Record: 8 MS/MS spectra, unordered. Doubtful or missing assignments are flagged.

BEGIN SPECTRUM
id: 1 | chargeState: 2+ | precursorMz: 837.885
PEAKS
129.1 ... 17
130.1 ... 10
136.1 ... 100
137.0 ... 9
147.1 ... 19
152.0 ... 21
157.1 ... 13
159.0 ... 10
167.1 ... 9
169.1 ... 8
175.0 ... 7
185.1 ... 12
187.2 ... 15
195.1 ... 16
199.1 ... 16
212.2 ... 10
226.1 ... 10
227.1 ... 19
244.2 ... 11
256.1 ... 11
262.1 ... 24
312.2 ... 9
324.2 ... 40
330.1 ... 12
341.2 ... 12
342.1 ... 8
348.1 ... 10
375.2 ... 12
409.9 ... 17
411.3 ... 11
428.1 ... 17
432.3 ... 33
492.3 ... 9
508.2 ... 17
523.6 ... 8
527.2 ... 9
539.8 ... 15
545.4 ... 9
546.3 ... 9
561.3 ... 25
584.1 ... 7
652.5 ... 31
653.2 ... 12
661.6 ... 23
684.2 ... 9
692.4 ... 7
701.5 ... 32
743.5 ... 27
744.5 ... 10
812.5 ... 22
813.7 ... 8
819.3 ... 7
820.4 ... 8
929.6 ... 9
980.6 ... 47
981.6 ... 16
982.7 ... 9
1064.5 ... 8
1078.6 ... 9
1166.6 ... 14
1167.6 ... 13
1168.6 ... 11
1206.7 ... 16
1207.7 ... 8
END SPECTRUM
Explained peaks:
147.1 y1 +K
262.1 y2 +D
375.2 y3 +L
432.3 y4 +G
545.4 y5 +I
743.5 y7 +PT
1078.6 y10 +PAS[+79.9663]
539.8 y10++
701.5 y13++ +PPE
187.2 b2 +DA
129.1 y1-H2O
244.2 y2-H2O
812.5 y8-H3PO4
980.6 y10-H3PO4
1206.7 y12-H3PO4
652.5 y13-H3PO4++
692.4 y13-H2O++
169.1 b2-H2O
256.1 b3-H2O
159.0 a2
744.5 y7 M+1
813.7 y8-H3PO4 M+1
Top hit: DASPPEPAS[+79.9663]PTIGLDK
Certainty: very strong, 98%
Lower-ranked matches: none

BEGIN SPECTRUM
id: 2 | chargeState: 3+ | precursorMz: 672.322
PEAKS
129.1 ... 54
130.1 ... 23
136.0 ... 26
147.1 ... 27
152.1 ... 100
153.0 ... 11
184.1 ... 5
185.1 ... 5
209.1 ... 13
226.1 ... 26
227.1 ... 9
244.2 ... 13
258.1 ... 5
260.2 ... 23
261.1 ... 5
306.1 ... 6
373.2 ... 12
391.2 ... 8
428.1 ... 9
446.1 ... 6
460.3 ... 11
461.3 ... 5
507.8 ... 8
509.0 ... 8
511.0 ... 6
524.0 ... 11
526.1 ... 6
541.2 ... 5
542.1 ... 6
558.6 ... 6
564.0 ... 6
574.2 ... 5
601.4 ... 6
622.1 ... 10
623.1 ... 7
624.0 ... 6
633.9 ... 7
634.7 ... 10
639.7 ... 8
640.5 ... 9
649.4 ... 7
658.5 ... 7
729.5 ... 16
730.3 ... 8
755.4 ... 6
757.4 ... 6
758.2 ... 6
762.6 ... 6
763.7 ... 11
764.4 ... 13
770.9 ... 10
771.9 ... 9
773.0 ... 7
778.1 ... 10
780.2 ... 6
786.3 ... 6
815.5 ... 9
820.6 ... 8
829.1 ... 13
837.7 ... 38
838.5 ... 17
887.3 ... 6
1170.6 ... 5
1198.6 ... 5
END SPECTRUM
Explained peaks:
147.1 y1 +K
260.2 y2 +L
244.2 b2 +DK
391.2 b3 +F
829.1 b14++
129.1 y1-H2O
837.7 y15-H3PO4++
226.1 b2-H2O
373.2 b3-H2O
541.2 b4-NH3
658.5 b6-H3PO4
786.3 b7-H3PO4
780.2 b14-H3PO4++
460.3 y4 or b4-H3PO4
729.5 y13++ or b13-H3PO4++
639.7 precursor-H3PO4+++
Top hit: DKFS[+79.9663]PTQDRPESSTVLK
Certainty: strong, 90%
Lower-ranked matches: none

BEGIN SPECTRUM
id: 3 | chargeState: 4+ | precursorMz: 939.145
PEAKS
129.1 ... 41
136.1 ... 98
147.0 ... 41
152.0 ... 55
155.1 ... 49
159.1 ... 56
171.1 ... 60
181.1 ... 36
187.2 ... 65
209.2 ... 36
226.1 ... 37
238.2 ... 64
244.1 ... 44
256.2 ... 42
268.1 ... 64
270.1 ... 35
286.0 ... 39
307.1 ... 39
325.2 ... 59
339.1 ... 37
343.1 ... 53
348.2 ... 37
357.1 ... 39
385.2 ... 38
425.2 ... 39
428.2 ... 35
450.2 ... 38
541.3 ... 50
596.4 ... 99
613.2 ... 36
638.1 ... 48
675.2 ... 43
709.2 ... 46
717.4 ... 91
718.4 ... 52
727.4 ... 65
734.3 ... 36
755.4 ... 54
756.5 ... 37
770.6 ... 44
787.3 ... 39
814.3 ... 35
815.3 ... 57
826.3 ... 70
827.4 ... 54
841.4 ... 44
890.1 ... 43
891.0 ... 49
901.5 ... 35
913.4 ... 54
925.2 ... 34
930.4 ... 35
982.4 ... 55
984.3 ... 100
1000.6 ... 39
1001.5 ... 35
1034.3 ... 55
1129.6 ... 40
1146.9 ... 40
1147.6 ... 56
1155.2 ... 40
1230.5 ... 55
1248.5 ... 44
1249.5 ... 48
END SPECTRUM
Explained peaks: nothing assigned
Top hit: no peptide assigned

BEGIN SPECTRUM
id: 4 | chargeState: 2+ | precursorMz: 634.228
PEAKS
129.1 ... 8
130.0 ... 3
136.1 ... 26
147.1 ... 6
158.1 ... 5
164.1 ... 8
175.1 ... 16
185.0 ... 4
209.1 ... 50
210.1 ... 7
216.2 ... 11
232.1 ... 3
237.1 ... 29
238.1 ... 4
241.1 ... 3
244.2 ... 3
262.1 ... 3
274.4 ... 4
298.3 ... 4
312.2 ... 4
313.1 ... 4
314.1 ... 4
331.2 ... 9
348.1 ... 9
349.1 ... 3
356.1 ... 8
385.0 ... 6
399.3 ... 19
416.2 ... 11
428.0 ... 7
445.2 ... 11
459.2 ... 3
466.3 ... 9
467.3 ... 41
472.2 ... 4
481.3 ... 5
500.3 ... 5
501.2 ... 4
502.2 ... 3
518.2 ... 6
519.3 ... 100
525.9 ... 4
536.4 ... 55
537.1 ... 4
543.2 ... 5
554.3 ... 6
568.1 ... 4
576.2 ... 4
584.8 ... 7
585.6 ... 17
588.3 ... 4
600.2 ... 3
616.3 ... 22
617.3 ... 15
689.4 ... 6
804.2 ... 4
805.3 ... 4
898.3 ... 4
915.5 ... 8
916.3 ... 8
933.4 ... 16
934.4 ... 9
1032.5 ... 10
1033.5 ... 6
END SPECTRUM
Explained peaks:
147.1 y1 +K
314.1 y2 +S[+79.9663]
543.2 y4 +ND
237.1 b2 +HV
481.3 b4 +ED
129.1 y1-H2O
216.2 y2-H3PO4
331.2 y3-H3PO4
445.2 y4-H3PO4
689.4 y6-H3PO4
804.2 y7-H3PO4
933.4 y8-H3PO4
467.3 y8-H3PO4++
1032.5 y9-H3PO4
348.1 b3-H2O
209.1 a2
585.6 precursor-H3PO4++
934.4 y8-H3PO4 M+1
1033.5 y9-H3PO4 M+1
Top hit: HVEDEDNDS[+79.9663]K
Certainty: very strong, 99%
Lower-ranked matches: none

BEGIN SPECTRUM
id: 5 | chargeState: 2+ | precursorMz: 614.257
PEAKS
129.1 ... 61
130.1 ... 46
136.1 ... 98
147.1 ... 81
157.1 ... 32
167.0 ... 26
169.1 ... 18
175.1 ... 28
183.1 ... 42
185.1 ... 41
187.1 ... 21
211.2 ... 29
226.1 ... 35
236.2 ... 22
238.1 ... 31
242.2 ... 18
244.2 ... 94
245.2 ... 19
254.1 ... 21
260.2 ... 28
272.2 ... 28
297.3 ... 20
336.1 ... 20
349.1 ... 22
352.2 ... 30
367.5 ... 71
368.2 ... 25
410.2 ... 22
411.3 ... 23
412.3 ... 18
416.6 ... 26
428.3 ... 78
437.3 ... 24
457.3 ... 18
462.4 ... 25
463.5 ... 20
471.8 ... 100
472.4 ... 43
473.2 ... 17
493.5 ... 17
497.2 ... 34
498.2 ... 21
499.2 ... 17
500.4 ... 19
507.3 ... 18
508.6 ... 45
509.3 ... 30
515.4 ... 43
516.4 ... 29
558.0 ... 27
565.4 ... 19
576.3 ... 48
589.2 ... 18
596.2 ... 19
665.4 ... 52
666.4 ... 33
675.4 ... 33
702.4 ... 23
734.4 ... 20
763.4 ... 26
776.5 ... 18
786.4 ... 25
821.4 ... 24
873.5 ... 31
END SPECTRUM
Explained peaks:
147.1 y1 +K
244.2 y2 +P
428.3 y4 +PS
763.4 y7 +PAS[+79.9663]
211.2 b2 +LP
129.1 y1-H2O
226.1 y2-H2O
410.2 y4-H2O
411.3 y4-NH3
497.2 y5-H3PO4
665.4 y7-H3PO4
702.4 b7-H3PO4
183.1 a2
437.3 a4
565.4 precursor-H3PO4++
Top hit: LPSS[+79.9663]PAS[+79.9663]PSPK
Certainty: moderate, 80%
Lower-ranked matches: LPS[+79.9663]SPAS[+79.9663]PSPK (very weak, 10%); LPS[+79.9663]S[+79.9663]PASPSPK (very weak, 5%)

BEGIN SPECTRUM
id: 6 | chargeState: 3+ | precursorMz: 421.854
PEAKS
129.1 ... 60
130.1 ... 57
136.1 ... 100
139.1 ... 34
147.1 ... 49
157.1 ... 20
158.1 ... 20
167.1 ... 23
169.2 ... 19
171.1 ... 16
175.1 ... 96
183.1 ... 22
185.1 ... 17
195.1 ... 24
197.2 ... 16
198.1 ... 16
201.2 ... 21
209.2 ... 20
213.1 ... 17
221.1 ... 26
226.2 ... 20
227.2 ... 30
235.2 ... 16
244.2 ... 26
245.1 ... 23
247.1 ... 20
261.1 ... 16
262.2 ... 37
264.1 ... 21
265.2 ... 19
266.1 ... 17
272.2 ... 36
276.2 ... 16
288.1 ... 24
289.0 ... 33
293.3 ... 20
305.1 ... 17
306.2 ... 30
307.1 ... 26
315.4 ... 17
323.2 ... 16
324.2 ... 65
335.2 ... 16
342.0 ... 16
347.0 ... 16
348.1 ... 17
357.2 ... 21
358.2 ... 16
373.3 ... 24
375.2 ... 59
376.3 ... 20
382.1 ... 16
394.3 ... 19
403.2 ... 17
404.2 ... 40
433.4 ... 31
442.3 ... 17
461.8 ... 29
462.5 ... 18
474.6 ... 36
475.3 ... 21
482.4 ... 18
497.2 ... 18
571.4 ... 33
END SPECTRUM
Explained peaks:
175.1 y1 +R
262.2 y2 +S
375.2 y3 +L
571.4 y5 +PV
157.1 y1-H2O
158.1 y1-NH3
357.2 y3-H2O
185.1 b2-H3PO4
272.2 b3-H3PO4
376.3 y3 M+1
Top hit: T[+79.9663]TSRS[+79.9663]PVLSR
Certainty: very weak, 30%
Lower-ranked matches: TTS[+79.9663]RS[+79.9663]PVLSR (very weak, 25%); TT[+79.9663]SRS[+79.9663]PVLSR (very weak, 25%); TT[+79.9663]S[+79.9663]RSPVLSR (very weak, 10%)

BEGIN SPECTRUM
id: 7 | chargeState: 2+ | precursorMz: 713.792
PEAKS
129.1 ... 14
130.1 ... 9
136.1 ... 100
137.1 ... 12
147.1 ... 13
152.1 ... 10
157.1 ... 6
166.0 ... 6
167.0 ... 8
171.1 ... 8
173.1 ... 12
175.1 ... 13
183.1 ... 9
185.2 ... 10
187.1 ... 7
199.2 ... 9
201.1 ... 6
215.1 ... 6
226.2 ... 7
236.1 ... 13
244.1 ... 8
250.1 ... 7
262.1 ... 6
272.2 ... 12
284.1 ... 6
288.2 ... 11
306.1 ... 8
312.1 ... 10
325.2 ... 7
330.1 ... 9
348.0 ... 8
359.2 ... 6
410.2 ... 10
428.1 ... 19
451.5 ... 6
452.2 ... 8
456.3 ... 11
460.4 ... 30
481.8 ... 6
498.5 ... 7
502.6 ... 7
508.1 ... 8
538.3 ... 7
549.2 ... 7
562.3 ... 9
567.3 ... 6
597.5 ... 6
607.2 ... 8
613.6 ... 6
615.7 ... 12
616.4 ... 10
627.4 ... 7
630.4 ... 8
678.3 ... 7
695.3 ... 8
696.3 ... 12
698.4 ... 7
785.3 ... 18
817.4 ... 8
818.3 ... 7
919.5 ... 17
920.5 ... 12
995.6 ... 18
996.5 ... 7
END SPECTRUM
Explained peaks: nothing assigned
Top hit: unknown

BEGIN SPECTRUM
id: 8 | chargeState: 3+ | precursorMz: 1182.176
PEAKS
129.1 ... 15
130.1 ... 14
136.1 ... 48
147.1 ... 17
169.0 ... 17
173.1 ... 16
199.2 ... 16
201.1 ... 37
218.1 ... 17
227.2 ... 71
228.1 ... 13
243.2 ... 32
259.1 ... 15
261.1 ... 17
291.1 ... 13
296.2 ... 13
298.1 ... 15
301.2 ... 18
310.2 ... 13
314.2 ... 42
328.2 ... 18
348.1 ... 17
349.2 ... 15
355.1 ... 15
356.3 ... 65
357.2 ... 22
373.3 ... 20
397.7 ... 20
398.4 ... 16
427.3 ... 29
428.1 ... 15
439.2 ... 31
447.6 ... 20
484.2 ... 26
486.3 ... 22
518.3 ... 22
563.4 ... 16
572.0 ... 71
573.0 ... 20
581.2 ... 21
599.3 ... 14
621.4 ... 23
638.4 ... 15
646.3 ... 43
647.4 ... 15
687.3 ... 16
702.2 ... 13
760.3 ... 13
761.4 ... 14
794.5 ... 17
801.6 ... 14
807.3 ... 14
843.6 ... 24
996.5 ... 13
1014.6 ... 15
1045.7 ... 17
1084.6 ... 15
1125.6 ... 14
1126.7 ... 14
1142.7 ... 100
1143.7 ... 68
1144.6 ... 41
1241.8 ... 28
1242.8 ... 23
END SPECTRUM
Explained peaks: nothing assigned
Top hit: no confident match

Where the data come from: Species of origin: Mus musculus. The measurements were made on Orbitrap Fusion Lumos. Fragments were measured at unit resolution, so match them within 0.5 m/z.